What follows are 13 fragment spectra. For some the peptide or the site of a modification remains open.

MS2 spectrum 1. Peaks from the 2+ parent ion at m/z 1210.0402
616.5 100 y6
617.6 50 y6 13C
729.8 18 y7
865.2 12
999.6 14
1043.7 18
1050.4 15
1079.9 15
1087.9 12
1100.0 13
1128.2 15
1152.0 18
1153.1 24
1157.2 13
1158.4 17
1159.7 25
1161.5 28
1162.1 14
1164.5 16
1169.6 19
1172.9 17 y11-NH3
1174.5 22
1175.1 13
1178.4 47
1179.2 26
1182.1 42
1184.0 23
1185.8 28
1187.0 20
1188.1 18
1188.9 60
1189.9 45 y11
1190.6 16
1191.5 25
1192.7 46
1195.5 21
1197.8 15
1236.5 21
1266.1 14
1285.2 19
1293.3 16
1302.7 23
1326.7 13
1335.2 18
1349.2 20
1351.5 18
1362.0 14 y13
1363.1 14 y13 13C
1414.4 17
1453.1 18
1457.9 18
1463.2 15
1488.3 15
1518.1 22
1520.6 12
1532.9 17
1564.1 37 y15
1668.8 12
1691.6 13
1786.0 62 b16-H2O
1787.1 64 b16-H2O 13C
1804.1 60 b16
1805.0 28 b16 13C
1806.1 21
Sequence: YAYSEEISDDGDEESIPLTASK
Certainty: 90%
Formula: C103H155N23O44
Measured neutral mass: 2418.066 Da

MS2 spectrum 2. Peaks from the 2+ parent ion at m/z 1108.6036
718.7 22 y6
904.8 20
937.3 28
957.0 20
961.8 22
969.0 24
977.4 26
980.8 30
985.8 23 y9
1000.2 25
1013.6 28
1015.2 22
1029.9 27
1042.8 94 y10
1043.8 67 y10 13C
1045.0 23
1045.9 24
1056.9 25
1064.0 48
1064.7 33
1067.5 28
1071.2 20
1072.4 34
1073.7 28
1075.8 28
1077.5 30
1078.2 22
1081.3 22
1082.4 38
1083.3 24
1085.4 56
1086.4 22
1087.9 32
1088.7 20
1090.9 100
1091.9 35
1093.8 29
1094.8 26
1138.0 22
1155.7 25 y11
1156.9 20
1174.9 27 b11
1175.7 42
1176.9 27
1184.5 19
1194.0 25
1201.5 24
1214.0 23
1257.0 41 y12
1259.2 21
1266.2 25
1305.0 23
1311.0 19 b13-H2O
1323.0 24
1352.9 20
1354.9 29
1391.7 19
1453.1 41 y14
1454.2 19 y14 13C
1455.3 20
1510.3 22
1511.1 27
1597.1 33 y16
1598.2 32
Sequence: IM(ox)LFVSGPVTIGPGIVVETDR
Certainty: 90%
Formula: C100H166N24O30S
Measured neutral mass: 2215.193 Da

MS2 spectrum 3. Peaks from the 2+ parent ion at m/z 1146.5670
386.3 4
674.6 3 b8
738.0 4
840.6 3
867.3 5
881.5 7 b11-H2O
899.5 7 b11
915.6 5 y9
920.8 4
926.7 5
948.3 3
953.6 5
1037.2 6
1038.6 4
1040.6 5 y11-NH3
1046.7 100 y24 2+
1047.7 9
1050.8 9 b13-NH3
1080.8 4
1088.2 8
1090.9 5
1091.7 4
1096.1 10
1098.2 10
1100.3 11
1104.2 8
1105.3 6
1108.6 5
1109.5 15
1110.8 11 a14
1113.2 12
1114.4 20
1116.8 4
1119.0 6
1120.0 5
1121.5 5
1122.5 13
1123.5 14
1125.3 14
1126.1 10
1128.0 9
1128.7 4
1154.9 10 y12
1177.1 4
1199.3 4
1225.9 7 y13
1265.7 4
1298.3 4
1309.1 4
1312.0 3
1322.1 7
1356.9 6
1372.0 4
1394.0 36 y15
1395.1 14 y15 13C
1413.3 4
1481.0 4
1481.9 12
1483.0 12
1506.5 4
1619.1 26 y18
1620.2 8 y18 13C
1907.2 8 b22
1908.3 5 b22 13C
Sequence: LSGGNSSAPGAPAAPAAEAETVPGGR
Certainty: 90%
Formula: C95H154N30O36
Measured neutral mass: 2291.119 Da

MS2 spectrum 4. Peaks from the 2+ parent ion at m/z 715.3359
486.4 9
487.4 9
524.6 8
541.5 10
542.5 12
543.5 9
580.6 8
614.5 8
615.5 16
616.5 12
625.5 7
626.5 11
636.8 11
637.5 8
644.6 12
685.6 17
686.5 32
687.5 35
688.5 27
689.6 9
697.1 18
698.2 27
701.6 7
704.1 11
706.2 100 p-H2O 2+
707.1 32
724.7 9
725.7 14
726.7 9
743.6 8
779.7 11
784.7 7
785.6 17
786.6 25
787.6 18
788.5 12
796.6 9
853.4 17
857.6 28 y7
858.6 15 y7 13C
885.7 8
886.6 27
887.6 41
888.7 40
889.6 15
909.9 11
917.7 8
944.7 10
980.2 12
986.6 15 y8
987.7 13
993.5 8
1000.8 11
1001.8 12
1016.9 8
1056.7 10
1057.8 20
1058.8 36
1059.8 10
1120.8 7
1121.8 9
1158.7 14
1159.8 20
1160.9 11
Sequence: LGSWEGFLDDYK
Certainty: 85%
Also possible: none of these 15%
Formula: C67H92N14O21
Measured neutral mass: 1428.657 Da

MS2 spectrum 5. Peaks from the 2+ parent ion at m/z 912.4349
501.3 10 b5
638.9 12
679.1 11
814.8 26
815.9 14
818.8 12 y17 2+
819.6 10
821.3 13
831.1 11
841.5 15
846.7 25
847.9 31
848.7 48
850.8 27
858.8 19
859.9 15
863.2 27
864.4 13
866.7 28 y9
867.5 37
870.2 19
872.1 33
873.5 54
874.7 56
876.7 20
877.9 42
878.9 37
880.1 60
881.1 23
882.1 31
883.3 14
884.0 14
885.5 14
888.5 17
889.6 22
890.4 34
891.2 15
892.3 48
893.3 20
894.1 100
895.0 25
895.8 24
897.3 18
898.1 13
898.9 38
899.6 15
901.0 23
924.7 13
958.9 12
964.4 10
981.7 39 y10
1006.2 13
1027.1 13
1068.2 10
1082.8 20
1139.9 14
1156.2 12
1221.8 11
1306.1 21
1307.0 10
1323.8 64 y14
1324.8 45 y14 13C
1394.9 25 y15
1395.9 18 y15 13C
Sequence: STLQAPSSADGNSSSSSIK
Certainty: 90%
Formula: C72H122N22O33
Measured neutral mass: 1822.855 Da

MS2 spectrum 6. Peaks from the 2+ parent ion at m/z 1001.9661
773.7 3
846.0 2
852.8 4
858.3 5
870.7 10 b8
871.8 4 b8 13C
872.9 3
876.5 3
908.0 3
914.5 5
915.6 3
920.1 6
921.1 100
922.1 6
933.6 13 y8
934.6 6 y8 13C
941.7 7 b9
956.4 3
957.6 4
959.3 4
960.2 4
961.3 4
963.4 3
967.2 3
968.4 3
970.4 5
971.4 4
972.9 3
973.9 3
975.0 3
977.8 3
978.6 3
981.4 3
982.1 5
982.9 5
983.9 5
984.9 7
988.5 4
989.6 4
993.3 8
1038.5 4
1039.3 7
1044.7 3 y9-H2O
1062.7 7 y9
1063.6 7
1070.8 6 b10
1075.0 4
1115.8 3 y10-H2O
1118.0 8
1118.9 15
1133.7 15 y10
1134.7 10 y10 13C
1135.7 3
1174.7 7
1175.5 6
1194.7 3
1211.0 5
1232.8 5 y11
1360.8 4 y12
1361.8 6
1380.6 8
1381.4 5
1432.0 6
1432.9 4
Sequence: SEEIIAQVAEGDEEDVNR
Certainty: 90%
Formula: C81H131N23O36
Measured neutral mass: 2001.918 Da

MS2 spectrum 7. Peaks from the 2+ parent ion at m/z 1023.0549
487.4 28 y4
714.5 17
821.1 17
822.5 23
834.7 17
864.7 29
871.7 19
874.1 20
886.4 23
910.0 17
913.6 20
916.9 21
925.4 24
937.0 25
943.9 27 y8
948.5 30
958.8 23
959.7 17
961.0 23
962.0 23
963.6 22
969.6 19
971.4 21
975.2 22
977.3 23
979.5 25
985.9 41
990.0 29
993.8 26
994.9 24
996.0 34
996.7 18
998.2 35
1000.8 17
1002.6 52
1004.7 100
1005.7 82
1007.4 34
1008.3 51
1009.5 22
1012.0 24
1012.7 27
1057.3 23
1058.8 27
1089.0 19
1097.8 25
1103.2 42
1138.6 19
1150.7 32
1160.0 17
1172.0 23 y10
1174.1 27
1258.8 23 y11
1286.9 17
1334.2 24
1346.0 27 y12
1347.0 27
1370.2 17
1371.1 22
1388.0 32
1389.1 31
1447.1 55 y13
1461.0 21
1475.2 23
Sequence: VVSVDVTSSDIEDIVLVQK
Certainty: 90%
Formula: C89H153N21O33
Measured neutral mass: 2044.095 Da

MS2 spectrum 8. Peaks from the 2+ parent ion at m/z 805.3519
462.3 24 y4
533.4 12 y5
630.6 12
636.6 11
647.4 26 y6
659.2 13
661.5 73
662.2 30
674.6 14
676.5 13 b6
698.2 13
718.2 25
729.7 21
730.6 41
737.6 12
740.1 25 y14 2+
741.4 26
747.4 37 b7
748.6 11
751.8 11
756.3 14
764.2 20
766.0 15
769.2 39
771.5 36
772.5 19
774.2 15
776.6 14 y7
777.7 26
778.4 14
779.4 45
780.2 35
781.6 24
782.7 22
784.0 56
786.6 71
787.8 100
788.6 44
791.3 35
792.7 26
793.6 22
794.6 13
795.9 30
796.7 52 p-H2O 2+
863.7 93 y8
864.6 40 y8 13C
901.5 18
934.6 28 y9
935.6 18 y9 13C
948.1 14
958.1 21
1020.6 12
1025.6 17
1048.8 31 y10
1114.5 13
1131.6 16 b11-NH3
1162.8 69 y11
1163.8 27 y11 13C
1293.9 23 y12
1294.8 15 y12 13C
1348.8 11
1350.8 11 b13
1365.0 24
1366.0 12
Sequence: MNAMNNASENASDLK
Certainty: 99%
Formula: C62H104N20O26S2
Measured neutral mass: 1608.689 Da

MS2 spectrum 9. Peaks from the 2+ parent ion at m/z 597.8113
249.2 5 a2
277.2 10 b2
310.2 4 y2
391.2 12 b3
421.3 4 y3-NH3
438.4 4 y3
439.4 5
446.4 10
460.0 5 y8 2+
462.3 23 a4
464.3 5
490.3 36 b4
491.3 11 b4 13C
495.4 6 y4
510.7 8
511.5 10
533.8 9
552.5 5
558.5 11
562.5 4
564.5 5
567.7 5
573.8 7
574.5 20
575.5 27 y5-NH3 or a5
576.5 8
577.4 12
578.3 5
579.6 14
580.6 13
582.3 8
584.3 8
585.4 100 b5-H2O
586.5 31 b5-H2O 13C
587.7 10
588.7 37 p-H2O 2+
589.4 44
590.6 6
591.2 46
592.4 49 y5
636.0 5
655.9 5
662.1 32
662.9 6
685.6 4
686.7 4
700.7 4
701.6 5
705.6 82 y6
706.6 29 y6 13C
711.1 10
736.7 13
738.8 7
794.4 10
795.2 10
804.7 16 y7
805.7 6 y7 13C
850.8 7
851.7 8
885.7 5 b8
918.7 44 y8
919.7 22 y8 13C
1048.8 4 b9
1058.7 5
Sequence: FENVLPGQYK
Certainty: 99%
Formula: C56H83N13O16
Measured neutral mass: 1193.608 Da

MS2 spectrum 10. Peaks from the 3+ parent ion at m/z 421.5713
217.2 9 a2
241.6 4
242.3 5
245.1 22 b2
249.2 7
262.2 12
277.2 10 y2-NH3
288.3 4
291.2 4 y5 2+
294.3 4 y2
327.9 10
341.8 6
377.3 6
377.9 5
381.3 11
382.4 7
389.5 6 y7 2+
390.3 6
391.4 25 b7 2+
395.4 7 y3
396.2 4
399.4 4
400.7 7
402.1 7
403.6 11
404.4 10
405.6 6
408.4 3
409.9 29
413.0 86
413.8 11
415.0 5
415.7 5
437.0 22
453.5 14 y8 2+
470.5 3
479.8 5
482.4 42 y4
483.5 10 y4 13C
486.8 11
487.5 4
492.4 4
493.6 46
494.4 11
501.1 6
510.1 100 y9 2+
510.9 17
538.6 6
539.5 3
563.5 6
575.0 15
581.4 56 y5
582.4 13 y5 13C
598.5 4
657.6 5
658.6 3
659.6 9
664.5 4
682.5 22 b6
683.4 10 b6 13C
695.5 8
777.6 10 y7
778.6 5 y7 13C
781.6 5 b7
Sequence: DELKPVVSTFK
Certainty: 99%
Formula: C58H95N13O18
Measured neutral mass: 1261.692 Da

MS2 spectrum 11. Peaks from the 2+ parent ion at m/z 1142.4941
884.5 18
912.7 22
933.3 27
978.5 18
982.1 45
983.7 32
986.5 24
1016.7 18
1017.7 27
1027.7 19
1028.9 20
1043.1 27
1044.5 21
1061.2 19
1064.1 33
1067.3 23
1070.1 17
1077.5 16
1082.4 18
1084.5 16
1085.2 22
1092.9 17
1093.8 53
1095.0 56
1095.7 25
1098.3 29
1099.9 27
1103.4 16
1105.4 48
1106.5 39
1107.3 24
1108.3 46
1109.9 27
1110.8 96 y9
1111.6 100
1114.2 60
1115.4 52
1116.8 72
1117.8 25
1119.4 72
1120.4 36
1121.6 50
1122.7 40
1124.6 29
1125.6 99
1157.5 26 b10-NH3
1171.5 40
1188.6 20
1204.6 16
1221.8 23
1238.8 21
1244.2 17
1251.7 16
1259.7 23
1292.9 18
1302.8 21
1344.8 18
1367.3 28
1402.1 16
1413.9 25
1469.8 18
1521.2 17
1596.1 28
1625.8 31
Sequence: EALDNFNNQQQEQQM(ox)SESK
Certainty: 60%
Also possible: none of these 40%
Measured neutral mass: 2282.974 Da

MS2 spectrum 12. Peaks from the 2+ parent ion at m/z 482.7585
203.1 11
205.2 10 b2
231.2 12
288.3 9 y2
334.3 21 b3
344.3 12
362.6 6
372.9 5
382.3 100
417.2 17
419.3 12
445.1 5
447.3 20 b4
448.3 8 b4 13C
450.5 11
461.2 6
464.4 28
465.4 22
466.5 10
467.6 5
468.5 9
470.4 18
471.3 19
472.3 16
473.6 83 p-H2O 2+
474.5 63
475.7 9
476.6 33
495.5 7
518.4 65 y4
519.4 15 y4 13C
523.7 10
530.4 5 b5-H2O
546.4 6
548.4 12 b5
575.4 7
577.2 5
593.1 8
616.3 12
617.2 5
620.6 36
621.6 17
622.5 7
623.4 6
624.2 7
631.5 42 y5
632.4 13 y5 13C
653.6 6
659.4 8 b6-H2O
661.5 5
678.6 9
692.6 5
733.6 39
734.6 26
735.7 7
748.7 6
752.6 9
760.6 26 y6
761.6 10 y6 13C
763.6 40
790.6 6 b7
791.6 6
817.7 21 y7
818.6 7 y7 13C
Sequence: FGELTELR
Certainty: 99%
Formula: C43H69N11O14
Measured neutral mass: 963.502 Da

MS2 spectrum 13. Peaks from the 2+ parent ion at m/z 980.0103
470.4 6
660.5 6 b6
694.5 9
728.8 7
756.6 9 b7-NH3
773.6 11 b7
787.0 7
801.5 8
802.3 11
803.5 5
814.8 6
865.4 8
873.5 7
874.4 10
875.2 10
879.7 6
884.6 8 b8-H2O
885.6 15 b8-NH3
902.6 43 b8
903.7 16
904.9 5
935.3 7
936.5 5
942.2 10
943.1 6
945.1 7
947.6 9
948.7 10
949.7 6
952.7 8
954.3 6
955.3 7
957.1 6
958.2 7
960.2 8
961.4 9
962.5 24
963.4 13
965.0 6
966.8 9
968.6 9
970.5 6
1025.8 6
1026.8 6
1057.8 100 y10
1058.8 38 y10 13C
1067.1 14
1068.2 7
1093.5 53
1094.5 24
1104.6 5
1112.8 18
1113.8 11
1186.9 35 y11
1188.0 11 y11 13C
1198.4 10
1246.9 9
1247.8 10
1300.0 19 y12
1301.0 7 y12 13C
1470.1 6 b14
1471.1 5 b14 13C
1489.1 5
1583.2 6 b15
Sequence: NVVDTMLEPGQTAIIETK
Certainty: 90%
Formula: C84H143N21O30S
Measured neutral mass: 1958.006 Da

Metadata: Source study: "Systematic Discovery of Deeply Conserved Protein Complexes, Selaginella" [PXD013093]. The specimen is from Selaginella moellendorffii. Proteolysis was carried out with trypsin. The peptides were measured on Orbitrap Fusion Lumos. Fragment tolerance: 0.5 m/z.